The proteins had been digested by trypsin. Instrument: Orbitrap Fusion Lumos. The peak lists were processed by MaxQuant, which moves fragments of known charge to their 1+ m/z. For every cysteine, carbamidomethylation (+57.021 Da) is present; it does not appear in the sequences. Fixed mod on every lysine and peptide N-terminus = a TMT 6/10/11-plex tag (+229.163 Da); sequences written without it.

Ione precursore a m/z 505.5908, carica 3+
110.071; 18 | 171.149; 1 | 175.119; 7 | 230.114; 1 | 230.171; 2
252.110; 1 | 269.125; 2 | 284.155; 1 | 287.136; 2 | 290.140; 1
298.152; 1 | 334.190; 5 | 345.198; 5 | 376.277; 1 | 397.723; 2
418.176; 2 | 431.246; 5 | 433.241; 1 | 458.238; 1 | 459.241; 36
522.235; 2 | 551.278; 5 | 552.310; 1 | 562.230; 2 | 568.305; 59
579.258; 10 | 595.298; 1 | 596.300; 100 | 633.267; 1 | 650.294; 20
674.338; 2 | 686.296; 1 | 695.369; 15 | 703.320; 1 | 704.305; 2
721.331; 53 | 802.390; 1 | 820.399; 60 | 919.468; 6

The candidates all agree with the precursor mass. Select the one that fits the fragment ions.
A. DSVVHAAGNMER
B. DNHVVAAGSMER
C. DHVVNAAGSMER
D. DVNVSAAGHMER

Option B, DNHVVAAGSMER.

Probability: 99%
Assigned peaks:
596.30 b3
820.40 y8
568.31 a3
721.33 y7
459.24 b2
650.29 y6
110.07 imm H
695.37 b4
579.26 y5
175.12 y1
919.47 y9
345.20 b1
431.25 a2
287.14 y2-17
418.18 y3-17
397.72 b5(2+)
562.23 y5-17
522.24 y4
704.31 y7-17
230.17 intact tag
802.39 y8-18
433.24 b6(2+)
633.27 y6-17
252.11 internal NH
290.14 b3-17(2+)
703.32 y7-18